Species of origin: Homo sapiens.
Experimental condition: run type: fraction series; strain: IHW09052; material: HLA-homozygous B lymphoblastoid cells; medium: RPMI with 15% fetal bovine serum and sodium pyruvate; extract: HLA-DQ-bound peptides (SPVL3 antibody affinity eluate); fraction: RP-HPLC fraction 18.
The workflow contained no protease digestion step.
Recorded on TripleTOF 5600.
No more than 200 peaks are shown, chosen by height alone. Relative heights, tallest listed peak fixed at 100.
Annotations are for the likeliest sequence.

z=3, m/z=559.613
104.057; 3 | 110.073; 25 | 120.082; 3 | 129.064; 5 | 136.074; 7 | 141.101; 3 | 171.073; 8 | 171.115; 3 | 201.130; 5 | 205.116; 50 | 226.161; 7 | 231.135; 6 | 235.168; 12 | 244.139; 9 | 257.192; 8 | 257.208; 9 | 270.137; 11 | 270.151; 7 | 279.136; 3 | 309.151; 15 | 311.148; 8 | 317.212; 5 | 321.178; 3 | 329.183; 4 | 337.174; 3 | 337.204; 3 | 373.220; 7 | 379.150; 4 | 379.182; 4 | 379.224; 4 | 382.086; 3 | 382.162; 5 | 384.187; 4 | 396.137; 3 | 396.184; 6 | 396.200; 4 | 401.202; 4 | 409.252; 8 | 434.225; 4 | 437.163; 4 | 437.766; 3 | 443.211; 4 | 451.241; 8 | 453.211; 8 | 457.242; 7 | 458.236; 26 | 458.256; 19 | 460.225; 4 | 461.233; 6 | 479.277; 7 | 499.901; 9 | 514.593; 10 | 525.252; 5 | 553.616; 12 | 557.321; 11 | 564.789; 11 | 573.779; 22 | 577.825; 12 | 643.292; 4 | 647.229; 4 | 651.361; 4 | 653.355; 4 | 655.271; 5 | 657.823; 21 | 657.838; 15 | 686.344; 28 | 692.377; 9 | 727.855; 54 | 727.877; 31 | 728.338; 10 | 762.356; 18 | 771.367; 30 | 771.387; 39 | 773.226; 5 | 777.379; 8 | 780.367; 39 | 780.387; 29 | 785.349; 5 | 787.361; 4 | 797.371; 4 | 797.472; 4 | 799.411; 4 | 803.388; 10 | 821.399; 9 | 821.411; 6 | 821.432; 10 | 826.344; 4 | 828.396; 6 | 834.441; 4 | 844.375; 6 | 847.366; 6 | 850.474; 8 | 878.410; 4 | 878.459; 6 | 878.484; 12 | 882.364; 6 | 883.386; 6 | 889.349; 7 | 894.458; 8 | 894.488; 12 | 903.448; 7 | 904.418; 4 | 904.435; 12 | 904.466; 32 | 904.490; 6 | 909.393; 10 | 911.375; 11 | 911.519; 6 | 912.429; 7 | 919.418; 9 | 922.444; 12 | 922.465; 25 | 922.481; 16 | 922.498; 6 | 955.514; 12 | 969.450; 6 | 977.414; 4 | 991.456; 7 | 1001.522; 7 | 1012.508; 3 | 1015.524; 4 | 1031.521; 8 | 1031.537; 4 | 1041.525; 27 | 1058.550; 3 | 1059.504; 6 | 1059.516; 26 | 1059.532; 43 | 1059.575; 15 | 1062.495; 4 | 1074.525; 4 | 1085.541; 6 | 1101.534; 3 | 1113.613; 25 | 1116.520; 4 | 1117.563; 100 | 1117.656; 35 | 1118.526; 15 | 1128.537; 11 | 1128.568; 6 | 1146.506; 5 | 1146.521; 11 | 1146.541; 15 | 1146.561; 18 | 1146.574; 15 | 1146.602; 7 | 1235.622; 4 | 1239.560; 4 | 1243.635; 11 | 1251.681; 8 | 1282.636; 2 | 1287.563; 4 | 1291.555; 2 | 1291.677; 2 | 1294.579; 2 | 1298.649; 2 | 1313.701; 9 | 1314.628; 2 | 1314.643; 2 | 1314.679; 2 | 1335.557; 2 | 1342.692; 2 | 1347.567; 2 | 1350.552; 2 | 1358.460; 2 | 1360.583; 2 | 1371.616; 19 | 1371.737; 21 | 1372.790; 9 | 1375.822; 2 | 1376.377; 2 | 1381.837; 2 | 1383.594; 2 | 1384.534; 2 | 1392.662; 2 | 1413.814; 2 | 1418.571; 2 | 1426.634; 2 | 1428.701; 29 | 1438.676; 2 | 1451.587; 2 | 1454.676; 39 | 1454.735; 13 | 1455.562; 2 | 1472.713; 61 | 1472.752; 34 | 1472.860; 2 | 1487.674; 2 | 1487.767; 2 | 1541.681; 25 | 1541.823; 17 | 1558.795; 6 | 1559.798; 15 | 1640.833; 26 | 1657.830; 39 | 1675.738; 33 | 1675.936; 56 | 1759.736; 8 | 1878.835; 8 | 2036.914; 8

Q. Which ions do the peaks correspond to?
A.
imm(H): 110.073
imm(Y): 136.074
y2: 205.116
b2: 244.139
b5-H2O^2: 270.151
y5: 434.225
b8-NH3^2: 453.211
b4: 458.236
precursor-H2O^3: 553.616
b5: 557.321
b10-H2O^2: 564.789
b10^2: 573.779
b12^2: 657.823
b13^2: 686.344
b14-H2O^2: 727.855
b14-NH3^2: 728.338
b15-H2O^2: 771.367
b15^2: 780.367
b7-H2O: 803.388
b7: 821.399
a8: 894.458
b8-H2O: 904.466
b8: 922.465
a9: 1031.521
b9-H2O: 1041.525
b9: 1059.516
b10-H2O: 1128.537
b10: 1146.561
b11: 1243.635
b12: 1314.643
b13: 1371.616
b14-H2O: 1454.676
b14: 1472.713
b15-H2O: 1541.681
b15: 1559.798

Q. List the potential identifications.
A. SRVDVYTTHSPAGTSV, probability 0.99